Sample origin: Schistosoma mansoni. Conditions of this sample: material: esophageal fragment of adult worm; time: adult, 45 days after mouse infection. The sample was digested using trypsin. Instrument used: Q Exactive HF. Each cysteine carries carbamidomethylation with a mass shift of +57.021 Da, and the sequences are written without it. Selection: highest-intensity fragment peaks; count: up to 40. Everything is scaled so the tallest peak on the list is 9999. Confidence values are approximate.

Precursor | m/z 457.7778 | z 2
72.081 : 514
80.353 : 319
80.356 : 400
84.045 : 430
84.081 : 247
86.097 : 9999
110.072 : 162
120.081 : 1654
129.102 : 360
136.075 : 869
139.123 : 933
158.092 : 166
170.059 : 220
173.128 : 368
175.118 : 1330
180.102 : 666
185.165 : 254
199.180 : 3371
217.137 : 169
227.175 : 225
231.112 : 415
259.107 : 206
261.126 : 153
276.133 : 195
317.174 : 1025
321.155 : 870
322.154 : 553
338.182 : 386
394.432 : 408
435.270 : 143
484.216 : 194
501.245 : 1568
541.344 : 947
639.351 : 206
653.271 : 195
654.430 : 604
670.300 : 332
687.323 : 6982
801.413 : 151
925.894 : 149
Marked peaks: 175.118: y1 +R | 541.344: y5 | 654.430: y6 +L | 261.126: b2 +LM[Oxidation] | 158.092: y1-NH3 | 72.081: immonium V | 86.097: immonium L/I
Interpretation: LM[Oxidation]LPGVLR
Conf.: 0.90
Molecular formula: C41H75N11O10S; Error: -0.9 ppm; Explained intensity: 36%; Bonds covered: 3 of 7; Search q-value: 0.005